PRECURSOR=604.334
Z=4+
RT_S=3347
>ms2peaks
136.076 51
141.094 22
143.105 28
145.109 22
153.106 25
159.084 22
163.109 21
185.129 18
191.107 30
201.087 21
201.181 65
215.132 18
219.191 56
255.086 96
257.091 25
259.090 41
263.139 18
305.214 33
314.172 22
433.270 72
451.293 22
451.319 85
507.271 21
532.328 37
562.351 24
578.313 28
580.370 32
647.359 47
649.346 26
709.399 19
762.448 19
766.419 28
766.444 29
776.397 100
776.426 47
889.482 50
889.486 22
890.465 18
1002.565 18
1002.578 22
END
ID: [iTRAQ8plex]-QVDEILAELAYVGEEK[iTRAQ8plex]
Chance of being right: 99%
Chemical formula: C94[13C]14H176N24[15N]2O35; Calculated monoisotopic mass: 2413.3202 Da; Explained intensity: 39%; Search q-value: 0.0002; Observed mass: 2413.307 Da; Order not shown by the fragments: A7-V12
Labelled peaks: {"y_1": 451.319, "y_2": 580.370, "y_3": 709.399, "y_4": 766.419, "b_1": 433.270, "b_2": 532.328, "b_3": 647.359, "b_4": 776.397, "b_5": 889.486, "b_6": 1002.578, "y_2-H2O": 562.351, "Imm-Y": 136.076}

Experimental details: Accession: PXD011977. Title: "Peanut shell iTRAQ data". The sample under study is from Arachis hypogaea. The sample: run type: fraction series; material: shell; extract: high-pH reversed-phase peptide fraction; itraq channels: mixed treatment conditions. The sample was digested using trypsin. Measurements were performed with TripleTOF 5600 as the instrument.